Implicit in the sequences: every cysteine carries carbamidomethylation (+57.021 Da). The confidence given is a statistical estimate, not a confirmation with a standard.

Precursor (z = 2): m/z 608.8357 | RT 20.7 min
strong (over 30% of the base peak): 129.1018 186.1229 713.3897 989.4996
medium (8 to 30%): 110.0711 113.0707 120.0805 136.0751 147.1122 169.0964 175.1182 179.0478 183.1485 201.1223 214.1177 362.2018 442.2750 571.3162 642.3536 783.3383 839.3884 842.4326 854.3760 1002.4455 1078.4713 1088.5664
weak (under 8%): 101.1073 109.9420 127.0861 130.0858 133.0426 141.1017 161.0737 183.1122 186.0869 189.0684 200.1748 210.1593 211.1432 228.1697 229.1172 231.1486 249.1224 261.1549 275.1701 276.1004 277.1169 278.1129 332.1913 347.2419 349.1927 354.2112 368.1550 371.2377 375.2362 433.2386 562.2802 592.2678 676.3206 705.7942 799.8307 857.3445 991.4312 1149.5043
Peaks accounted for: [(175.1182, "y1"), (371.2377, "y3"), (442.2750, "y4"), (571.3162, "y5"), (642.3536, "y6"), (713.3897, "y7"), (842.4326, "y8"), (989.4996, "y9"), (1088.5664, "y10"), (228.1697, "b2"), (375.2362, "b3"), (354.2112, "y3-NH3"), (210.1593, "b2-H2O"), (211.1432, "b2-NH3"), (101.1073, "a1"), (200.1748, "a2"), (347.2419, "a3"), (120.0805, "Imm-F")]
Candidate sequences:
1. KVFEAAEAPVR (confidence 0.99)
Mods: none
Chemical formula: C55H89N15O16
Explained intensity: 38%
Backbone bonds with an ion: 9 of 10
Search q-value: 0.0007
Observed mass: 1215.657 Da
Order not shown by the fragments: P9-V10

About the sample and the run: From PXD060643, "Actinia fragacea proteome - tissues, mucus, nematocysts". The specimen is from Actinia fragacea. Sample conditions: extract: SDT buffer protein extract, trypsin digest. Digestion enzyme: trypsin. Mass spectrometer: Q Exactive HF. Fragmentation method: HCD.